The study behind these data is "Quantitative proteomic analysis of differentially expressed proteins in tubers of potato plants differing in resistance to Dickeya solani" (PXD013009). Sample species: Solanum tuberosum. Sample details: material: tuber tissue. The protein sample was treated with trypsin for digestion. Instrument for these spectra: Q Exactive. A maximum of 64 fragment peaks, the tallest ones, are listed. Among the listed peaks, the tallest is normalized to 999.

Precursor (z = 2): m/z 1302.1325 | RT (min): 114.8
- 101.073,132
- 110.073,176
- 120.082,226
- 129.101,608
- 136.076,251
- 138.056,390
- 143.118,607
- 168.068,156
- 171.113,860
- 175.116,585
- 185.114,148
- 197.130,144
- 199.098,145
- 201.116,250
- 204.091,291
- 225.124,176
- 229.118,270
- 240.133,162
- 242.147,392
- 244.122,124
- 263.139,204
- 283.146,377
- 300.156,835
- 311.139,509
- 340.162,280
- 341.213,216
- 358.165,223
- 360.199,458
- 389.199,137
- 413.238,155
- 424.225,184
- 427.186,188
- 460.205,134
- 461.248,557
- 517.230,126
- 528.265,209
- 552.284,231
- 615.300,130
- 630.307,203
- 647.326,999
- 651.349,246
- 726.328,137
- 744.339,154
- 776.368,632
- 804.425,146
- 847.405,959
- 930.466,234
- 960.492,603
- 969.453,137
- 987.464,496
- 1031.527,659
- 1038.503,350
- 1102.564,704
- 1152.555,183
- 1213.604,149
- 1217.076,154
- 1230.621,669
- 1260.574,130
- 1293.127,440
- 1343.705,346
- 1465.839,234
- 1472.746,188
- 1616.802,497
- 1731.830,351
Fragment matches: 175.116: y1 +R | 360.199: y3 +GQ | 461.248: y4 +T | 647.326: y5 +W | 776.368: y6 +E | 847.405: y7 +A | 960.492: y8 +L | 1031.527: y9 +A | 1102.564: y10 +A | 1230.621: y11 +Q | 1343.705: y12 +I | 1472.746: y13 +E | 1616.802: y15 +GS | 1731.830: y16 +D | 930.466: y17++ +K | 1038.503: y19++ +SE | 1152.555: y21++ +LD | 1217.076: y22++ +E | 171.113: b2 +AV | 300.156: b3 +E | 413.238: b4 +L | 528.265: b5 +D | 615.300: b6 +S | 744.339: b7 +E | 987.464: b9 +KD | 630.307: y5-NH3 | 1213.604: y11-NH3 | 726.328: b7-H2O | 969.453: b9-H2O | 143.118: a2 | 1293.127: prec-H2O++ | 229.118: int VE | 460.205: int DSEK
Assignment: AVELDSEKDGSEIQAALAEWTGQR (prob. 99%)
Molecular formula: C110H175N31O42
Monoisotopic mass: 2602.2511 Da
Precursor mass error: -0.2 ppm
Share of listed intensity explained: 66%
Backbone bonds with an ion: 20 of 23
From protein: Glutaredoxin domain-containing protein (KY290_027294, A0ABQ7UER1)
Taxon: Solanum tuberosum
Precursor neutral mass: 2602.250 Da
Order not shown by the fragments: A1-V2, G10-S11, G22-Q23